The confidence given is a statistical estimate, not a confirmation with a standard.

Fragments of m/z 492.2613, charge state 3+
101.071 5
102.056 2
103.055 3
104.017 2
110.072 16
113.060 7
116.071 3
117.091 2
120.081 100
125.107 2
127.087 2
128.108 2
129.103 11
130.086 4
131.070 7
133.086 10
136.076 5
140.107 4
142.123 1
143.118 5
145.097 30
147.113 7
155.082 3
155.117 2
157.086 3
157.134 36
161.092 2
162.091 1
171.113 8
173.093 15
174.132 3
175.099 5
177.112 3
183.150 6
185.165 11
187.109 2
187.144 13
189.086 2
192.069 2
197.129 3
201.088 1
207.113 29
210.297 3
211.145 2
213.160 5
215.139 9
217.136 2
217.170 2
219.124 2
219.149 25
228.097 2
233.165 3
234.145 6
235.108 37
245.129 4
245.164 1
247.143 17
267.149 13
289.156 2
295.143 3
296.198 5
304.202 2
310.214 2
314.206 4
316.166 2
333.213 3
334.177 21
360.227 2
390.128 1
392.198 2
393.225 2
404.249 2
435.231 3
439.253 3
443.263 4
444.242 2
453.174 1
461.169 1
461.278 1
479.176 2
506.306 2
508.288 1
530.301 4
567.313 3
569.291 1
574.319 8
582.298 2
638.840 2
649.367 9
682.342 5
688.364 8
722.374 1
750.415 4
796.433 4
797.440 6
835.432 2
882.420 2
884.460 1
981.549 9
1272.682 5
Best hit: TPIFEHTE(me)LFAR, 0.70; or another sequence or form, 0.30
Observed mass: 1473.762 Da
Ion assignments: 102.056 = imm E; 110.072 = imm H; 120.081 = imm F; 171.113 = a2; 393.225 = y3; 435.231 = y7-H2O^2+; 444.242 = y7^2+; 506.306 = y4; 582.298 = y9^2+; 638.840 = y10^2+; 649.367 = y5; 750.415 = y6

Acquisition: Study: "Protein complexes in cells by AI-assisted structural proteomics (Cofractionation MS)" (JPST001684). Organism of origin: Bacillus subtilis subsp. subtilis str. 168. Digestion protease: trypsin. The experiment used Q Exactive as its mass spectrometer.